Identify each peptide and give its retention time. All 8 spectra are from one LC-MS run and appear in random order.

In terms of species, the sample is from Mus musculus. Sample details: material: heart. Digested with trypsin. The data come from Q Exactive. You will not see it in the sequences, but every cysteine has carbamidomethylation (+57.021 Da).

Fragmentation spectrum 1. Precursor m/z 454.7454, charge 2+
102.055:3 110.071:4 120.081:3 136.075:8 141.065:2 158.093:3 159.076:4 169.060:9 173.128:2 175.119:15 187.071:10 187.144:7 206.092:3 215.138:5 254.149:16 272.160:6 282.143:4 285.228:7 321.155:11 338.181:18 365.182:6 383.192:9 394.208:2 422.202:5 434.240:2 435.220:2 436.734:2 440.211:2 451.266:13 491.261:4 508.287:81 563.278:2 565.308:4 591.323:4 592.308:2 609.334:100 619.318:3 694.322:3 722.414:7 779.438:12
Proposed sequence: EGITGLYR - firm, 99%
Ion assignments:
  609.33 y5
  508.29 y4
  338.18 y2
  175.12 y1
  451.27 y3
  779.44 y7
  321.16 y2-NH3
  187.07 b2
  383.19 b4-H2O
  169.06 b2-H2O
  136.08 imm Y
  722.41 y6
  187.14 int(IT-CO)
  272.16 a3
  215.14 int(IT)
  491.26 y4-NH3
  591.32 y5-H2O
  159.08 a2
  282.14 b3-H2O
  102.06 a1
  158.09 y1-NH3
  592.31 y5-NH3
  440.21 b5-H2O
  435.22 int(TGLY)
  434.24 y3-NH3
tR = 37.2 min

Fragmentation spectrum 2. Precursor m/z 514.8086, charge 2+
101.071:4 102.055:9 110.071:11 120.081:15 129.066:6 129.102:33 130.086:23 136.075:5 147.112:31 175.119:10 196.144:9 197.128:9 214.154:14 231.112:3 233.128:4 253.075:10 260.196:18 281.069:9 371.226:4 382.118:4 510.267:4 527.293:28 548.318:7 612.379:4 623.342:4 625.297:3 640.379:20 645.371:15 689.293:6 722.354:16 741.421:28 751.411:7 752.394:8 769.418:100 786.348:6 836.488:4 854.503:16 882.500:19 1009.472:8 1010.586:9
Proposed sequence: QRLEIELK - firm, 99%
Ion assignments:
  769.42 b6
  129.10 y1-H2O
  147.11 y1
  741.42 a6
  527.29 b4
  130.09 y1-NH3
  640.38 b5
  882.50 b7
  260.20 y2
  854.50 a7
  102.06 imm E
  752.39 b6-NH3
  751.41 b6-H2O
  510.27 b4-NH3
  101.07 a1
  371.23 y3-H2O
  612.38 a5
tR = 33.2 min

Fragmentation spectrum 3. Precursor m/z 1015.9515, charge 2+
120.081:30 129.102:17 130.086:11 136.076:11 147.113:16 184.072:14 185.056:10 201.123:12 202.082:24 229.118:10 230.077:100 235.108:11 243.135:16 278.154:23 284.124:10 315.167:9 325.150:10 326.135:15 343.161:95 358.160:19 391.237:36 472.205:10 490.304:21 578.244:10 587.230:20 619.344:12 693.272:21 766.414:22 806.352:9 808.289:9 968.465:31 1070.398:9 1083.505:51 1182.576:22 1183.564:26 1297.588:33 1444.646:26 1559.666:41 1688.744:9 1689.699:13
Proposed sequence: NDLEDFDVDSDFEVLMK - firm, 99%
Ion assignments:
  230.08 b2
  343.16 b3
  1083.51 y9
  1559.67 y13
  391.24 y3
  1297.59 y11
  968.47 y8
  120.08 imm F
  1444.65 y12
  202.08 a2
  278.15 y2
  1182.58 y10
  766.41 y6
  490.30 y4
  587.23 b5
  358.16 int(DLE)
  129.10 y1-H2O
  243.14 int(LE)
  147.11 y1
  326.14 b3-NH3
  619.34 y5
  201.12 int(DL-CO)
  130.09 y1-NH3
  229.12 int(DL)
  472.21 b4
  325.15 b3-H2O
  315.17 a3
  1688.74 y14
tR = 69.5 min

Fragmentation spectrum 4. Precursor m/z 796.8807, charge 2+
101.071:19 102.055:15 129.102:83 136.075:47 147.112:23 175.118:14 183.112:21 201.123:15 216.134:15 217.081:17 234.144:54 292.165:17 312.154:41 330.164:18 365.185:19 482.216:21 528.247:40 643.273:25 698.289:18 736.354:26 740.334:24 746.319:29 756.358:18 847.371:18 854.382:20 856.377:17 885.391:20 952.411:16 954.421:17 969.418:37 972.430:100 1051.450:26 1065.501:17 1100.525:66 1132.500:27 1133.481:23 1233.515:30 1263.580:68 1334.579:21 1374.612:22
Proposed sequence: LSEYKSELDYMSK - firm, 99%
Ion assignments:
  972.43 y8
  129.10 y1-H2O
  1263.58 y10
  1100.53 y9
  234.14 y2
  136.08 imm Y
  312.15 b3-H2O
  528.25 y4
  643.27 y5
  740.33 y12(2+)
  147.11 y1
  1374.61 y11-H2O
  183.11 b2-H2O
  885.39 y7
  365.19 y3
  756.36 y6
  330.16 b3
  217.08 int(SE)
  954.42 y8-H2O
  292.17 int(YK)
  1065.50 b9
  102.06 imm E
  216.13 y2-H2O
  201.12 b2
tR = 37.4 min

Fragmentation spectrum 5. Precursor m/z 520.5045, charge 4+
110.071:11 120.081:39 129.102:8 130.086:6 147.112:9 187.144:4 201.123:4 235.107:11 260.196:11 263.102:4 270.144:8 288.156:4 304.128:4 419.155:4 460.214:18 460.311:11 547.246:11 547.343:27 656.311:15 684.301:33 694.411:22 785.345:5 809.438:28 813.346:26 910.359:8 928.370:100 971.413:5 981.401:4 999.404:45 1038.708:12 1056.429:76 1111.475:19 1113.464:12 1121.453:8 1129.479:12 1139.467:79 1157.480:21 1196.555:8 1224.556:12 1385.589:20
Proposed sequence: RTSDSHEDAGTLDFSSLLK - firm, 99%
Ion assignments:
  928.37 b8
  1139.47 b11-H2O
  1056.43 b10
  999.40 b9
  120.08 imm F
  684.30 b6
  809.44 y7
  547.34 y5
  813.35 b7
  694.41 y6
  1157.48 b11
  1385.59 b13
  460.21 b4
  656.31 a6
  1129.48 a11
  110.07 imm H
  260.20 y2
  547.25 b5
  235.11 int(FS)
  460.31 y4
  147.11 y1
  129.10 y1-H2O
  910.36 b8-H2O
  270.14 int(SSL-H2O)
  130.09 y1-NH3
  971.41 a9
  201.12 int(SL)
  981.40 b9-H2O
  187.14 y3(2+)
  288.16 int(SSL)
  263.10 int(DF)
tR = 47.9 min

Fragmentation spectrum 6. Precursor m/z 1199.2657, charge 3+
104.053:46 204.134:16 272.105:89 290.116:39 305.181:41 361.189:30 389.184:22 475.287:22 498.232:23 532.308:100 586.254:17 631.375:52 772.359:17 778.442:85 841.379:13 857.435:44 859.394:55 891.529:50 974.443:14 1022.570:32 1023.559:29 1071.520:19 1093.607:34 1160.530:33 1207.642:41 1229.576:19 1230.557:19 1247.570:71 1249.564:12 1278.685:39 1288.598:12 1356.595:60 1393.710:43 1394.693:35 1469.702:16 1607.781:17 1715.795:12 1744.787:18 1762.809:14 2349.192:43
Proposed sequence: ASMVPSTYHSVSPPGYTILDVDANAMLFVGGLTGK - firm, 99%
Ion assignments:
  532.31 y6
  272.11 b3-H2O
  778.44 y8
  1247.57 b12
  631.38 y7
  891.53 y9
  104.05 imm M
  2349.19 y23
  1393.71 y14
  1207.64 y12
  305.18 y3
  290.12 b3
  1278.69 y13
  1093.61 y11
  1160.53 b11
  1022.57 y10
  361.19 a4
  389.18 b4
  475.29 y5
  1744.79 b17-H2O
  204.13 y2
  974.44 b9
  1762.81 b17
tR = 72.2 min

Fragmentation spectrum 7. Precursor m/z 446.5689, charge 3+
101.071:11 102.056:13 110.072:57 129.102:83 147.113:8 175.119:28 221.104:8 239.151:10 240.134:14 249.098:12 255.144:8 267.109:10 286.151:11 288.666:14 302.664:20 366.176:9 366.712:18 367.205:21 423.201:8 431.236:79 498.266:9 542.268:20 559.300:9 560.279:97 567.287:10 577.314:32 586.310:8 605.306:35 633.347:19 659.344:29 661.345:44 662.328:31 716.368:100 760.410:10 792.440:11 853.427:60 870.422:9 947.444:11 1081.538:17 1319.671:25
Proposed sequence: QKVEHGVEGAQR - firm, 99%
Ion assignments:
  716.37 y7
  560.28 y5
  431.24 y4
  853.43 y8
  110.07 imm H
  661.35 b6-H2O
  605.31 b5-NH3
  662.33 b6-NH3
  659.34 y6
  175.12 y1
  302.66 b5-H2O(2+)
  542.27 y5-H2O
  1081.54 y10
  240.13 b2-NH3
  102.06 imm E
  249.10 int(EH-H2O)
  101.07 a1
  286.15 y2-NH3
  760.41 b7-H2O
  239.15 b2-H2O
  267.11 int(EH)
  366.18 int(VEH)
  423.20 int(VEHG)
tR = 19.0 min

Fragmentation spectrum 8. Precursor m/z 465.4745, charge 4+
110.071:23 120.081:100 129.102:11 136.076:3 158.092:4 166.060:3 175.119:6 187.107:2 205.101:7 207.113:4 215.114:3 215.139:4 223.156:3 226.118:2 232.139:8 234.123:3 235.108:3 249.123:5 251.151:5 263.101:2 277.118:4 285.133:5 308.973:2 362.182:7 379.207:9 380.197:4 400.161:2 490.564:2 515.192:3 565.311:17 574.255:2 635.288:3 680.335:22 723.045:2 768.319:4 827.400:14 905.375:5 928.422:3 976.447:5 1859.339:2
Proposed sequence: FEIHFDDKFDVSFGR - firm, 99%
Ion assignments:
  120.08 imm F
  110.07 imm H
  680.34 y6
  565.31 y5
  827.40 y7
  379.21 y3
  232.14 y2
  362.18 y3-NH3
  175.12 y1
  249.12 a2
  285.13 int(HF)
  251.15 int(IH)
  277.12 b2
  207.11 int(SF-CO)
  158.09 y1-NH3
  223.16 int(IH-CO)
  215.11 y2-NH3
  235.11 int(SF)
  263.10 int(FD)
  187.11 int(VS)
  400.16 int(HFD)
  490.56 y12(3+)
tR = 57.7 min